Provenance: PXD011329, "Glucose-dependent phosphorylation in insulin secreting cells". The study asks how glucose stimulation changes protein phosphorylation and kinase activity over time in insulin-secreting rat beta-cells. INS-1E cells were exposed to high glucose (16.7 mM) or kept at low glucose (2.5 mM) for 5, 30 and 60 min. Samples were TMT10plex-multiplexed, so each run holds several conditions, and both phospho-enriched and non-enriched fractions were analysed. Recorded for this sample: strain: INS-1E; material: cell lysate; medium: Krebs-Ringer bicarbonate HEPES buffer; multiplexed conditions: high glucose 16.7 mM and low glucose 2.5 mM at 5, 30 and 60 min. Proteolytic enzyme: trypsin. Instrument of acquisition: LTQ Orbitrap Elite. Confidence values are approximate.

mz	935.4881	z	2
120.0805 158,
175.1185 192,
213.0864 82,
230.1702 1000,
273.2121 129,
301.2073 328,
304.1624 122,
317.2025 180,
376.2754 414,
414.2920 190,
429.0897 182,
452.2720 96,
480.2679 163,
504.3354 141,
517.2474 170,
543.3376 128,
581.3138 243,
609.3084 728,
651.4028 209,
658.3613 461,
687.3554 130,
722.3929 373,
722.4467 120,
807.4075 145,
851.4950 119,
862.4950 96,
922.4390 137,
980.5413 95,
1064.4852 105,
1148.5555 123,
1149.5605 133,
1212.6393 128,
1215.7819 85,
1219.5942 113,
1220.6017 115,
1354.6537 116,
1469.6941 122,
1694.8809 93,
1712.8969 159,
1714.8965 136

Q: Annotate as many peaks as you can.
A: 376.28 = y1+, 504.34 = y2+, 651.40 = y3+, 722.45 = y4+, 851.50 = y5+, 980.54 = y6+, 301.21 = b1+, 414.29 = b2+, 543.34 = b3+, 658.36 = b4+, 1148.56 = b8+, 1219.59 = b9+, 273.21 = a1+, 120.08 = Imm-F, 230.17 = intact tag, 1149.56 = b8+ 13C, 1220.60 = b9+ 13C

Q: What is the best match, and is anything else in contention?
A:
1) [TMT6plex]-AIEDMTEEAFQK[TMT6plex] (confident, 99%)

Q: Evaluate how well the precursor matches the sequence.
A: +1.1 ppm, based on a calculated m/z of 935.4871.

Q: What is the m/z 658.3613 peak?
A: m/z 658.3613 is labelled b4+, which refers to the first 4 residues (AIED), charge 1+.

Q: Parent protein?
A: Insulin-degrading enzyme (Ide, P35559), residues 873 to 884.